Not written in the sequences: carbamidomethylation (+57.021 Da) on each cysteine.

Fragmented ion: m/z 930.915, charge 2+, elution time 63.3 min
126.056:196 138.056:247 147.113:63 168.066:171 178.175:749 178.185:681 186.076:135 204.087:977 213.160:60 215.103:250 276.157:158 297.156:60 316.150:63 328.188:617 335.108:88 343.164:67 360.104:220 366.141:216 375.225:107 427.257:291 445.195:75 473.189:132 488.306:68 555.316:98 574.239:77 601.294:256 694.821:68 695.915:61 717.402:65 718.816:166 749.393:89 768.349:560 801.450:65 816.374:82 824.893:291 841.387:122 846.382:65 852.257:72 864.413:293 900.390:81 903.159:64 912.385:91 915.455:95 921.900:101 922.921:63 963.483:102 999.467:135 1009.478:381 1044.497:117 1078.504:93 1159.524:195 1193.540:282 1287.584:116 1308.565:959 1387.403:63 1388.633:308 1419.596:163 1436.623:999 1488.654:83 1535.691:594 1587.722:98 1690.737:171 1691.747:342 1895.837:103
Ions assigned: 1388.633: y13 | 601.294: y6 | 360.104: b3 | 1159.524: y11 | 473.189: b4 | 1044.497: y10 | 1287.584: y12 | 921.900: parent-H2O²⁺ | 915.455: y9 | 574.239: b5 | 445.195: a4 | 694.821: y13²⁺
Shortlist: {"DDEITQDENTVSTSLGH": 0.90}
Theoretical neutral mass: 1859.8021 Da
Backbone bonds with an ion: 7 of 16
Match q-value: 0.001
Observed mass: 1859.815 Da
Termini: one end was not made by the enzyme
Residues whose order the peaks leave open: D1-E3, N9-V11, S12-H17

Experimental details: Sample details: organism: Mus musculus; material: brain; treatment: fucosidase. The enzyme used for digestion was trypsin. Mass spectrometer Orbitrap Fusion Lumos, fragmentation HCD.